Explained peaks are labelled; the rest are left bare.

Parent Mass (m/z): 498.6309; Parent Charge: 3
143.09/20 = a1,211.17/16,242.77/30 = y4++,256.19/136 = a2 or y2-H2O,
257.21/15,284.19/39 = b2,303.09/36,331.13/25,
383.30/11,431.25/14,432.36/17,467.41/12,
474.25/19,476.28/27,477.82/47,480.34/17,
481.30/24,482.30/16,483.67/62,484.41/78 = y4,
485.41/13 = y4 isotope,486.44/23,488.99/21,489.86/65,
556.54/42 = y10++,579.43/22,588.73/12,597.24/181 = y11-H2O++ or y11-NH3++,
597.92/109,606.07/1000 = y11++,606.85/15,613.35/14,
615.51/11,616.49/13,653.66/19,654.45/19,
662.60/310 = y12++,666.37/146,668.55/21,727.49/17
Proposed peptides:
* (cam)-ILVRPSGTEPLVR	fairly high, 85%
Mods: carbamidomethylation on the N-terminus
Precursor error: -1.1 ppm
Source protein: Phosphoglucosamine mutase (glmM, A6QJ02)
Location: 409-421
Protein's organism: Staphylococcus aureus
Precursor neutral mass: 1492.871 Da

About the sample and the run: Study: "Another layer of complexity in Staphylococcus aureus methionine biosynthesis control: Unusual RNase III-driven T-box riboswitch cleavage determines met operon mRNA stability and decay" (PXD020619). The sample under study is from Staphylococcus aureus subsp. aureus str. Newman. Experimental condition: strain: Newman; material: cells; medium: chemically defined medium without methionine; treatment: methionine addition after methionine deprivation; dose: 10 mM methionine; time: 240 min after methionine addition; method: Orbitrap Elite, label-free. Proteolysis was carried out with trypsin. Tandem mass spectra were obtained by CID. The fragment scans are low resolution (about ±0.5 m/z).